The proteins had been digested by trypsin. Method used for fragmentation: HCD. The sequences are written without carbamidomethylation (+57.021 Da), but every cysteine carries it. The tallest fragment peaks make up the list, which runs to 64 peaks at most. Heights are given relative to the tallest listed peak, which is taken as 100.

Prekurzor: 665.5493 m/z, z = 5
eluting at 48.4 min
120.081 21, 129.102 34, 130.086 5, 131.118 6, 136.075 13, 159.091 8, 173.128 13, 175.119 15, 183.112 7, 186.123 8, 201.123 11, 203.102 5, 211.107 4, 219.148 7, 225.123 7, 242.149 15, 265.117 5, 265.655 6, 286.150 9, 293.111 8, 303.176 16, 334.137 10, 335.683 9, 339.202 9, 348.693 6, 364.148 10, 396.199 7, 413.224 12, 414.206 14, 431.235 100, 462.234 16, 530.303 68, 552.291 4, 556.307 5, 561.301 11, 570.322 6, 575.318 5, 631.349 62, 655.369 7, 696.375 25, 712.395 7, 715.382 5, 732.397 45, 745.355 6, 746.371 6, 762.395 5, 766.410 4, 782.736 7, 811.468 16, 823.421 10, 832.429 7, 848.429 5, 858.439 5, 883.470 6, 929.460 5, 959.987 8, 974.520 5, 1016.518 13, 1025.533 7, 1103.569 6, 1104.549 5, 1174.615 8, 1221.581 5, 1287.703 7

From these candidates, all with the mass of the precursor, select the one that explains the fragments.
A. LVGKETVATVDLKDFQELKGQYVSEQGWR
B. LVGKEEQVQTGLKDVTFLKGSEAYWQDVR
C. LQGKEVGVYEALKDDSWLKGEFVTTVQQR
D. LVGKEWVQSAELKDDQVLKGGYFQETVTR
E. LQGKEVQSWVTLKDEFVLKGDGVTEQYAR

C

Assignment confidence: 0.99
Ion assignments:
175.119 → y1
303.176 → y2
431.235 → y3
530.303 → y4
265.655 → y4++
631.349 → y5
732.397 → y6
242.149 → b2
556.307 → b5
655.369 → b6
712.395 → b7
811.468 → b8
974.520 → b9
1103.569 → b10
552.291 → b10++
1174.615 → b11
1287.703 → b12
823.421 → b15++
959.987 → b17++
1016.518 → b18++
782.736 → b21+++
286.150 → y2-NH3
413.224 → y3-H2O
414.206 → y3-NH3
225.123 → b2-NH3
173.128 → int(VT-CO)
183.112 → int(VT-H2O)
186.123 → int(GK)
201.123 → int(VT)
203.102 → int(TT)
265.117 → int(YE-CO)
293.111 → int(YE)
334.137 → int(GEF)
364.148 → int(YEA)
462.234 → int(KGEF)
120.081 → imm(F)
136.075 → imm(Y)
159.091 → imm(W)